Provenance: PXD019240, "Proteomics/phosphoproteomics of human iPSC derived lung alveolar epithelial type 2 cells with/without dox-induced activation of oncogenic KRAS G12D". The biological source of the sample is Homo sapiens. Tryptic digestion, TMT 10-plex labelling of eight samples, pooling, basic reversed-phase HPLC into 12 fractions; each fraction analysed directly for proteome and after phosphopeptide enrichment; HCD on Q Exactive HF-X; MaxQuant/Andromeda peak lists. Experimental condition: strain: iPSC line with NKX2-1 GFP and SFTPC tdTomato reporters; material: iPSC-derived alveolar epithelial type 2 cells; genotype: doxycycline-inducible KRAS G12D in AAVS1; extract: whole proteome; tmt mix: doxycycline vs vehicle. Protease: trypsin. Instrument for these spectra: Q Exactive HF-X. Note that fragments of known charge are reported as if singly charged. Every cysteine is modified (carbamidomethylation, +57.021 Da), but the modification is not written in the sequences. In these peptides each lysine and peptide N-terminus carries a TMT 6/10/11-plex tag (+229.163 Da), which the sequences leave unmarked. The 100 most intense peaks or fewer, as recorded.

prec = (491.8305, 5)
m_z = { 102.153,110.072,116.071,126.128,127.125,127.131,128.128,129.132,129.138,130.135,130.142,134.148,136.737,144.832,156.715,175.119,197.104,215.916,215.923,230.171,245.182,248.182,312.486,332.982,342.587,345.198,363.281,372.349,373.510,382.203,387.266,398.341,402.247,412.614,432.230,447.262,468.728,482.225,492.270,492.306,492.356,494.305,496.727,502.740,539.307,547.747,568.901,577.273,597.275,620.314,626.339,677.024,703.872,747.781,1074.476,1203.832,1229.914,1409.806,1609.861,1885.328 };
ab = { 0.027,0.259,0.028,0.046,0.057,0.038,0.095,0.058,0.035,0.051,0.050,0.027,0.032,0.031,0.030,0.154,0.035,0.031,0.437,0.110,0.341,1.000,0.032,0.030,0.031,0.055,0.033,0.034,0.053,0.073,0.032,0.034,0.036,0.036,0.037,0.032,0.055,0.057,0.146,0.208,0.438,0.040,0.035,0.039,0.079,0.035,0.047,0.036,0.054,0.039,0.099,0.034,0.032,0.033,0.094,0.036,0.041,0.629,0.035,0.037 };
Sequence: DSSTM[Oxidation]SHTVAGGGSGDHSHQVR
Confidence in the match: 90%
Mods: oxidation on M5
Formula: C94[13C]4H156N33[15N]O38S
Calculated mass: 2454.1145 Da
Mass error: +0.7 ppm
Intensity explained: 27%
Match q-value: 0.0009
From protein: Protein kinase C iota type (PRKCI, P41743)
Position in protein: 6-27
Measured neutral mass: 2454.116 Da
Order taken from the database: S3-T4, M5-A10, G11-S14, G15-D16, Q20-V21
Interpreted peaks: 175.119 -> y1, 402.247 -> y3, 539.307 -> y4, 626.339 -> y5, 382.203 -> y6^2, 312.486 -> y8^3, 597.275 -> y12^2, 345.198 -> b1, 432.230 -> b2, 620.314 -> b4, 502.740 -> y9-H2O^2, 1074.476 -> b8-H2O, 110.072 -> imm. H, 230.171 -> whole tag, 126.128 -> tag reporter, 127.125 -> tag reporter, 127.131 -> tag reporter, 128.128 -> tag reporter, 129.132 -> tag reporter, 129.138 -> tag reporter, 130.135 -> tag reporter, 130.142 -> tag reporter